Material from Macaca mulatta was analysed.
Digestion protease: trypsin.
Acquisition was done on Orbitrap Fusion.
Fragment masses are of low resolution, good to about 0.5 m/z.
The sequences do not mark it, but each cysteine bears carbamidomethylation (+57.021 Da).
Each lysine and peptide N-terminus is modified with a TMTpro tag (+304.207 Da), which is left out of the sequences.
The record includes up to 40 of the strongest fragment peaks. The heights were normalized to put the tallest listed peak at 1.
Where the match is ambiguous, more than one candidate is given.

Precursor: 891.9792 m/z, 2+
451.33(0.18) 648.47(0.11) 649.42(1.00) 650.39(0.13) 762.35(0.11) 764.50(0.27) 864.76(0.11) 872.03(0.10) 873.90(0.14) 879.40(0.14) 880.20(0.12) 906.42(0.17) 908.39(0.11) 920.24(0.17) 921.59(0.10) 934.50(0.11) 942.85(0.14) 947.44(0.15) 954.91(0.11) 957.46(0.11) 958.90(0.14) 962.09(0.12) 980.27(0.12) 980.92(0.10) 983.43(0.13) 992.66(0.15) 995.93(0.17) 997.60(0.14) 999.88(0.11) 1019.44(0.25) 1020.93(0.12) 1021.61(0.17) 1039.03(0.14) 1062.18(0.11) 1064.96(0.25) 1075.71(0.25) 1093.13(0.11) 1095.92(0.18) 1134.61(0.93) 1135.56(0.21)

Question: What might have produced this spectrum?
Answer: MYYSAVDPTK
Certainty: firm, 99%

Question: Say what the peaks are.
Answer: 649.42 = y3, 1134.61 = b7, 764.50 = y4, 1019.44 = b6, 1135.56 = b7 isotope, 451.33 = y1, 1021.61 = y7, 650.39 = y3 isotope, 934.50 = y6, 762.35 = b3